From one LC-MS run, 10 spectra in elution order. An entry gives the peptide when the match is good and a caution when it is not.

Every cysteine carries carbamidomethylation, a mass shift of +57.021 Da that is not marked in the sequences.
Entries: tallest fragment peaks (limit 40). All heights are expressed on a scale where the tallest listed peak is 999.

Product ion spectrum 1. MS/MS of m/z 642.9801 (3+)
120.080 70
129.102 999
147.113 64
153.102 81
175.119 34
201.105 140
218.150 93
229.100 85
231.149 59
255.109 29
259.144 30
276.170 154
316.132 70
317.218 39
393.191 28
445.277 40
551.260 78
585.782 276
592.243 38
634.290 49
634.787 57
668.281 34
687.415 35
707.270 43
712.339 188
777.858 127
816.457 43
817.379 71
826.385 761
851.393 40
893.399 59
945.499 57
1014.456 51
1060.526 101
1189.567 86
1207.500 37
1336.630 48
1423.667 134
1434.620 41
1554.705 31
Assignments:
120.080,immonium F
129.102,y1-18
147.113,y1
201.105,int. PM-28
218.150,y2
229.100,int. PM
259.144,b2-17
276.170,b2
316.132,int. PMS
317.218,y3
445.277,y4
551.260,y14^3
592.243,int. PMSFE
687.415,y6
707.270,int. PMSFED
712.339,y12^2
777.858,y13^2
816.457,y7
817.379,y14-18^2
826.385,y14^2
945.499,y8
1060.526,y9
1189.567,y10
1336.630,y11
1423.667,y12
1554.705,y13
Proposed sequence: FKPMSFEDEENKQVAK (firm)
Modified residues: none
Error: -0.4 ppm
Measured neutral mass: 1925.918 Da
Stretches of unproven order: F1-K2, N11-K12
Further peaks fit a co-eluting peptide: DRYSELEMSR (2+), giving y1 175.119, y3 393.191, y7 851.393, b7 893.399, y8 1014.456

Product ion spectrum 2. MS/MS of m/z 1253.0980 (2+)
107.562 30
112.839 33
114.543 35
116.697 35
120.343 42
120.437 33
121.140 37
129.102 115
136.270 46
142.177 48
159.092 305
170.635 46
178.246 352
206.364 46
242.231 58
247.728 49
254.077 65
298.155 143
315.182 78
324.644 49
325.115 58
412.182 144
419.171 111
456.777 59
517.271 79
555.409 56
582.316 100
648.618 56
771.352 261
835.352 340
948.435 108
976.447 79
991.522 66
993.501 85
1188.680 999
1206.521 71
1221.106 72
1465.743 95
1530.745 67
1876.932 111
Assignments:
129.102,y1-18
159.092,immonium W
412.182,int. PEGGA
419.171,b3-18
582.316,int. PIIEE
771.352,y7-64
835.352,y7
948.435,y8
976.447,b9
1206.521,y10
1465.743,y13-64
Proposed sequence: YSWKPEGGAPIIEEIPAEEM(+15.99)DK (tentative)
Measured neutral mass: 2504.181 Da

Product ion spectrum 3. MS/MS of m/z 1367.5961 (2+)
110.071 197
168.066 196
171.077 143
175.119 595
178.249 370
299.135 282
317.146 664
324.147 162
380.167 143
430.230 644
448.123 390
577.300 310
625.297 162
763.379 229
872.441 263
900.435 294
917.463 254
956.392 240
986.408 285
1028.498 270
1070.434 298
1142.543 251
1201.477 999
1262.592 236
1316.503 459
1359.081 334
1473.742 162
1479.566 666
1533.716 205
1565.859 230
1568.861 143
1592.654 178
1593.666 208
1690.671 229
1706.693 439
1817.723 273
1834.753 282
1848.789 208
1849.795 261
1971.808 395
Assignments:
110.071,immonium H
171.077,b2-18
175.119,y1
299.135,b3-18
317.146,b3
324.147,int. WH
380.167,int. HQN
430.230,b4
577.300,b5
625.297,y5
763.379,b6
872.441,a7
900.435,b7
956.392,y8
986.408,y16^2
1028.498,b8
1070.434,y9
1142.543,b9
1201.477,y10
1316.503,y11
1359.081,parent-17^2
1479.566,y12
1533.716,b12
1592.654,y13
1593.666,y13 13C
1706.693,y14
1817.723,y15-17
1834.753,y15
1971.808,y16
Proposed sequence: STQLFWHQNIYDMNGNCTSFDR (firm)
Modified residues: only the fixed ones
Error: +2.8 ppm
Measured neutral mass: 2733.178 Da
Stretches of unproven order: S1-Q3, G15-C17, T18-D21

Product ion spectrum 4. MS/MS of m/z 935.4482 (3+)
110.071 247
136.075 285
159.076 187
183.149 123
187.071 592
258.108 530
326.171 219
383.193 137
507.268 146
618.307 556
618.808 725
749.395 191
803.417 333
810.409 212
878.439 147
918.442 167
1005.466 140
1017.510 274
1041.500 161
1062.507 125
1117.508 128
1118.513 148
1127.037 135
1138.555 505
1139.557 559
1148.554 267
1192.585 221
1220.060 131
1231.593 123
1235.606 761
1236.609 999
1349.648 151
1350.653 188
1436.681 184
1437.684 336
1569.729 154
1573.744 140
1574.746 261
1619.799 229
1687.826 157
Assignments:
110.071,immonium H
803.417,y6
810.409,y13^2
918.442,y7
1005.466,y16^2
1017.510,y8
1148.554,y9
1619.799,y13
Proposed sequence: VGPLDAELTECPNFLMVDHKEFSR (good)
Modified residues: only the fixed ones
Error: -2.9 ppm
Protein: Uncharacterized protein (CUB97_09355, A0A2M8MBF3)
Residues: 265-288
Measured neutral mass: 2803.323 Da
Stretches of unproven order: V1-L8, T9-C11, P12-L15, H19-R24

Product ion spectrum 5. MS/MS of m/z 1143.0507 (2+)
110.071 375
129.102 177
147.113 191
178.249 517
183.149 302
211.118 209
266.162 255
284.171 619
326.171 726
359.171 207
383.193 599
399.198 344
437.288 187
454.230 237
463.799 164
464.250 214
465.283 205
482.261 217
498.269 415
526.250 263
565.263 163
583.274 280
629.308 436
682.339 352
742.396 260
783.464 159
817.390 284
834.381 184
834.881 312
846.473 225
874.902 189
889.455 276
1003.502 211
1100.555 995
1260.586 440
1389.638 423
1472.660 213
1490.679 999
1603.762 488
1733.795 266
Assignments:
110.071,immonium H
129.102,a2
147.113,y1
266.162,y2-18
284.171,y2
326.171,int. PLD
359.171,int. PNF
383.193,int. GPLD
399.198,y3
464.250,b5-18
482.261,b5
498.269,y4
526.250,int. PLDAE
629.308,y5
682.339,b7
742.396,y6
889.455,y7
1003.502,y8
1100.555,y9
1260.586,y10
1389.638,y11
1472.660,y12-18
1490.679,y12
1603.762,y13
Proposed sequence: VGPLDAELTECPNFLMVDHK (firm)
Modified residues: only the fixed ones
Error: +0.0 ppm
Protein: Uncharacterized protein (CUB97_09355, A0A2M8MBF3)
Residues: 265-284
Measured neutral mass: 2284.087 Da
Stretches of unproven order: V1-D5, A6-E7

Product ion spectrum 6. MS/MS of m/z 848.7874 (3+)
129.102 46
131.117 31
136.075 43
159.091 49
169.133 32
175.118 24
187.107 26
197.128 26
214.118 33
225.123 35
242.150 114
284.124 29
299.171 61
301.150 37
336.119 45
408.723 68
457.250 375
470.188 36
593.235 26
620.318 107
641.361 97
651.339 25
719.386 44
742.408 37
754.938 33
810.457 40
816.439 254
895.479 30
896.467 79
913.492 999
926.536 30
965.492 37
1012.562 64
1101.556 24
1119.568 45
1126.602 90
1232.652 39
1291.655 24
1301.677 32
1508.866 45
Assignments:
169.133,int. VP-28
175.118,y1
187.107,int. SV
197.128,int. VP
214.118,int. VN
225.123,b2-17
242.150,b2
299.171,b3
301.150,int. SVN
408.723,y8^2
457.250,y9^2
620.318,y6
651.339,b12-18^2
719.386,y7
816.439,y8
895.479,y9-18
896.467,y9-17
913.492,y9
1012.562,y10
1101.556,b10-18
1119.568,b10
1126.602,y11
1232.652,b11
1301.677,b12-18
Proposed sequence: LQGLTFDKDTISVNVPPVGAVSMR (good)
Modified residues: none
Error: -0.5 ppm
Measured neutral mass: 2543.340 Da
Stretches of unproven order: L1-Q2, L4-T10, S12-V13, G19-M23
Further peaks fit a co-eluting peptide: YGDWAVTIQPLTDKLVTPPASAAK (3+), giving b3 336.119, b5 593.235, y7 641.361, y8 742.408, y15 1508.866

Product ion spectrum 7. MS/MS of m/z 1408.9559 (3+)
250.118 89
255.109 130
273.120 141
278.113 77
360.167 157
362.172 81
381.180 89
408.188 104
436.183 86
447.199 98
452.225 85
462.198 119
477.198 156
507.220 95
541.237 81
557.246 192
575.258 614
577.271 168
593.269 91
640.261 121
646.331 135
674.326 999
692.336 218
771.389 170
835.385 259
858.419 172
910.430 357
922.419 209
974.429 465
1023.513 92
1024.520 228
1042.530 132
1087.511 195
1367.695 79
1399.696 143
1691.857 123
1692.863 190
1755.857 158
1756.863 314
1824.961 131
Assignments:
255.109,b3-18
273.120,b3
381.180,y3
408.188,a4
436.183,b4
507.220,b5
771.389,y7-64
835.385,y7
858.419,y8-64
922.419,y8
Proposed sequence: GTNYAPYTDYICLDGWQYYHNHTDAGLISPELDM(+15.99)SK (tentative)
Measured neutral mass: 4223.846 Da

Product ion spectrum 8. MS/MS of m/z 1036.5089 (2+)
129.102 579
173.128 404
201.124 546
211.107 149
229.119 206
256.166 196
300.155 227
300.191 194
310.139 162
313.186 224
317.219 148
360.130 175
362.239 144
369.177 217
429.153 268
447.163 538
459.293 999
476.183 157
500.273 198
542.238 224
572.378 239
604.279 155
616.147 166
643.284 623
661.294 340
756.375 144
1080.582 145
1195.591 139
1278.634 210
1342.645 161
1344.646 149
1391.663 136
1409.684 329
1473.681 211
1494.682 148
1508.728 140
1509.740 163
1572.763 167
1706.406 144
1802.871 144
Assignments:
129.102,y1-18
173.128,a2
201.124,b2
300.155,int. VEA
300.191,b3
313.186,int. PSK
362.239,y3
459.293,y4
500.273,b5
572.378,y5
1080.582,y9
1195.591,y10
1278.634,y11-64
1342.645,y11
1409.684,y12-64
1473.681,y12
1572.763,y13
Proposed sequence: SIVEAVMM(+15.99)DTMFELPSKK (good)
Modified residues: oxidation on M8
Error: -0.3 ppm
Protein: ATP-dependent Clp protease ATP-binding subunit ClpX (clpX, A0A0H5B2X5)
Residues: 367-384
Measured neutral mass: 2071.003 Da
Stretches of unproven order: S1-I2, E4-A5, T10-E13, S16-K18

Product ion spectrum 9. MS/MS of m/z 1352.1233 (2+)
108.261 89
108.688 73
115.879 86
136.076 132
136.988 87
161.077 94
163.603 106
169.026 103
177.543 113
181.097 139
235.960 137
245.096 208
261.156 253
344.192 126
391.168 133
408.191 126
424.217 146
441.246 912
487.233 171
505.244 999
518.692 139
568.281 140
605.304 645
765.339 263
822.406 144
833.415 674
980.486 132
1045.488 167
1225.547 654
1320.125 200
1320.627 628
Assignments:
136.076,immonium Y
245.096,int. PM(+15.99)
261.156,y2
344.192,y3-64
391.168,y3-17
408.191,y3
441.246,y4-64
487.233,y4-18
505.244,y4
605.304,b5
833.415,b7
980.486,y9-64
1225.547,b10
1320.125,parent-64^2
Proposed sequence: RGYLDLDNYDYGTLFGTSFPM(+15.99)NK (good)
Modified residues: oxidation on M21
Error: -0.1 ppm
Measured neutral mass: 2702.232 Da
Stretches of unproven order: R1-D5, L6-D7, N8-D10, Y11-F19, N22-K23

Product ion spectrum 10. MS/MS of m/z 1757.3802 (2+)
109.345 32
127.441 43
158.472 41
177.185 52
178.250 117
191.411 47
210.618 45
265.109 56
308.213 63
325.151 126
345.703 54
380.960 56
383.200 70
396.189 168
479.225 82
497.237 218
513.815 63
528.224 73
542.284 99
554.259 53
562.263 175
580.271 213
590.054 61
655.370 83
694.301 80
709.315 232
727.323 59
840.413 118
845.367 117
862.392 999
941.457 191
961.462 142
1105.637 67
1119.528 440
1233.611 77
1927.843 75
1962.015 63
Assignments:
325.151,b3
396.189,b4
479.225,b5-18
497.237,b5
528.224,int. PANNM
542.284,int. PTETL
580.271,b6-18
655.370,int. PTETLL
694.301,y6
709.315,b7-18
727.323,b7
840.413,b8
845.367,y8-17
862.392,y8
941.457,b9
961.462,y9
1119.528,y11
Proposed sequence: (-17.03)-QNVATTELTPTETLLSATNAELIGTVPANNMMGK (good)
Modified residues: cyclisation to pyroglutamate on the N-terminus
Error: +2.3 ppm
Measured neutral mass: 3512.746 Da
Stretches of unproven order: Q1-V3, T6-E7, P10-I23, G24-T25, P27-A28, N29-K34

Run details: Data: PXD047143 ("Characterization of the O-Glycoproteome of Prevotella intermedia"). Organism: Prevotella intermedia ATCC 25611 = DSM 20706. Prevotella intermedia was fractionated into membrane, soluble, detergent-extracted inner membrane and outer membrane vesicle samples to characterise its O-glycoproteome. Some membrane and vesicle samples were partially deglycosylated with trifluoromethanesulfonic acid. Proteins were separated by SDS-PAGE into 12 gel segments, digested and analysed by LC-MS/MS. The sample: strain: ATCC 25611. Proteolytic enzyme: trypsin. Spectra were acquired on Orbitrap Fusion Lumos.